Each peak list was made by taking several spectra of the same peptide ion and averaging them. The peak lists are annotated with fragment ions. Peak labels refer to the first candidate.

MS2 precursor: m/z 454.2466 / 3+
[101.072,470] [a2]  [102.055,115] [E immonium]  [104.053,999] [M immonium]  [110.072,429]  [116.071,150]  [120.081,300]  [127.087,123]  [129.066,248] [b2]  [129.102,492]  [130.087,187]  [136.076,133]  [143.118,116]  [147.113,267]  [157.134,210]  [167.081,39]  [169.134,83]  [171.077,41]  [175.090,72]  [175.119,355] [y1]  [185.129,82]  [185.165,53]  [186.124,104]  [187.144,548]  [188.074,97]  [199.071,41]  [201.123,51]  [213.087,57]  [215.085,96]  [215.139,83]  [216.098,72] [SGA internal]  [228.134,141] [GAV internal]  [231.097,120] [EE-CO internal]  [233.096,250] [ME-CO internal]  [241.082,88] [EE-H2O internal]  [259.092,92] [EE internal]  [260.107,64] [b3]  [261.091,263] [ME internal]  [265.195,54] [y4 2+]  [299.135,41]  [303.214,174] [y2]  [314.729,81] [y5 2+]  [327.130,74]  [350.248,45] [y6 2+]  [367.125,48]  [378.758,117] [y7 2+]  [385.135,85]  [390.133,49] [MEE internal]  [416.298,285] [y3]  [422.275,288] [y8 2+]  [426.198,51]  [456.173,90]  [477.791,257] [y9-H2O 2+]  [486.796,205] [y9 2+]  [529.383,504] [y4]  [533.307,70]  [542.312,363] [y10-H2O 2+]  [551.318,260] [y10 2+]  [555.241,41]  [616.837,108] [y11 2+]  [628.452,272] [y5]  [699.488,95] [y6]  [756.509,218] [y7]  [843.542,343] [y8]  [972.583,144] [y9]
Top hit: GAMEESGAVLIKR
Certainty: high, 99%
Modified residues: none | Theoretical neutral mass: 1359.7180 Da | Cleavages seen: 11 of 12 | Protein: Mannitol-1-phosphate 5-dehydrogenase (mtlD, P09424) | Residues: 250-262 | Species: Escherichia coli | Order not fixed by the main ion series: G1-A2

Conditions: Taxonomy: Escherichia coli. Ions fragmented via HCD.